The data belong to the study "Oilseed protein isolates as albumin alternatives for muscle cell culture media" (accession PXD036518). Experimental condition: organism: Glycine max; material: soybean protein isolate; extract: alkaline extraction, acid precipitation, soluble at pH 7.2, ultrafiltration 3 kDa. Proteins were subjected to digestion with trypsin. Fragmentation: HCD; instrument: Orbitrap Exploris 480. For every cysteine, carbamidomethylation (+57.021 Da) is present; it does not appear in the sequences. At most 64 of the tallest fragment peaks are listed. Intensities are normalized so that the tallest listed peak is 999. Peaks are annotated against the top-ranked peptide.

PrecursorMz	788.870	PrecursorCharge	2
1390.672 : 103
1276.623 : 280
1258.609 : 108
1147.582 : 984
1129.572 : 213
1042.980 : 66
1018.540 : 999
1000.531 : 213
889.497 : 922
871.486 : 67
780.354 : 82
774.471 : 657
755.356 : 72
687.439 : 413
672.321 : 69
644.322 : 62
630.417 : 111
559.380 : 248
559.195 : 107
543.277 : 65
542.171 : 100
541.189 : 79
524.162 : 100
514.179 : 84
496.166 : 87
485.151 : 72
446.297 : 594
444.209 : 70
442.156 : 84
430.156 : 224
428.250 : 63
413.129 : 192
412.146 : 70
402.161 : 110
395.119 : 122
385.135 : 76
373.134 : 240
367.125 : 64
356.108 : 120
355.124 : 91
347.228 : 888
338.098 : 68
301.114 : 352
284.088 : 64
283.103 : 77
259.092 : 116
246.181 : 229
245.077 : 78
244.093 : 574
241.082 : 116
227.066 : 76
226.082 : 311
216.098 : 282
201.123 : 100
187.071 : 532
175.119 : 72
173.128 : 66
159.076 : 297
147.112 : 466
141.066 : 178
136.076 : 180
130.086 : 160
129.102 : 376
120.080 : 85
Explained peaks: {"y1": 147.112, "y2": 246.181, "y3": 347.228, "y4": 446.297, "y5": 559.380, "y6": 630.417, "y7": 687.439, "y8": 774.471, "y9": 889.497, "y10": 1018.540, "y11": 1147.582, "y12": 1276.623, "y13": 1390.672, "b2": 187.071, "b3": 301.114, "b4": 430.156, "b5": 559.195, "y1-H2O": 129.102, "y1-NH3": 130.086, "y9-H2O": 871.486, "y10-H2O": 1000.531, "y11-H2O": 1129.572, "y12-H2O": 1258.609, "b3-H2O": 283.103, "b3-NH3": 284.088, "b4-H2O": 412.146, "b4-NH3": 413.129, "b5-H2O": 541.189, "b5-NH3": 542.171, "a2": 159.076, "a4": 402.161, "prec-NH3(2+)": 780.354, "int VT-CO": 173.128, "int VT": 201.123, "int SGA": 216.098, "int EN-H2O": 226.082, "int ED-H2O": 227.066, "int EE-H2O": 241.082, "int EN": 244.093, "int ED": 245.077, "int EE": 259.092, "int ENE-H2O": 355.124, "int ENE": 373.134}
First choice: GENEEEDSGAIVTVK
Certainty: confident, 99%
Molecular formula: C64H105N17O29; Calculated monoisotopic mass: 1575.7264 Da; Explained intensity: 87%; Source protein: Glycinin G2 (GY2, P04405); Specificity: one end was not made by the enzyme